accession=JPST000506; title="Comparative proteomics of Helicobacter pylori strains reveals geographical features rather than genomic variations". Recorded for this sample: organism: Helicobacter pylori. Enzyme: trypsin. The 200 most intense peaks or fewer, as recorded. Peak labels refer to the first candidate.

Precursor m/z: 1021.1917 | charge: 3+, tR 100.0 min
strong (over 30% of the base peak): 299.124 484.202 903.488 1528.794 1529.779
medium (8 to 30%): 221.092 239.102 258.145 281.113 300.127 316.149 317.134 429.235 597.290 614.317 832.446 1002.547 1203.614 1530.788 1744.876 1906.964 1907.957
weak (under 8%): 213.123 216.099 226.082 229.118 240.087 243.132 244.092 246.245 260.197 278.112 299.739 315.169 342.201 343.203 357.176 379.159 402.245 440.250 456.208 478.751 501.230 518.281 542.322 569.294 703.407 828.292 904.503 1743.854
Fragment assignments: 258.15 is b3, 260.20 is y2, 315.17 is int NIS, 316.15 is int SID, 342.20 is int IDL, 357.18 is int IEN, 379.16 is int YNT, 429.24 is int ISID, 484.20 is b5-NH3, 501.23 is b5, 518.28 is y4, 597.29 is b6-NH3, 614.32 is b6, 1203.61 is y10, 1528.79 is y13, 1743.85 is y15, 1906.96 is y16
Likeliest peptide: SGIENISIDLIYNTPLDNENSLKEELK - strong, 90%
Chemical formula: C133H217N33O49
Monoisotopic mass: 3060.5503 Da
Intensity explained: 36%
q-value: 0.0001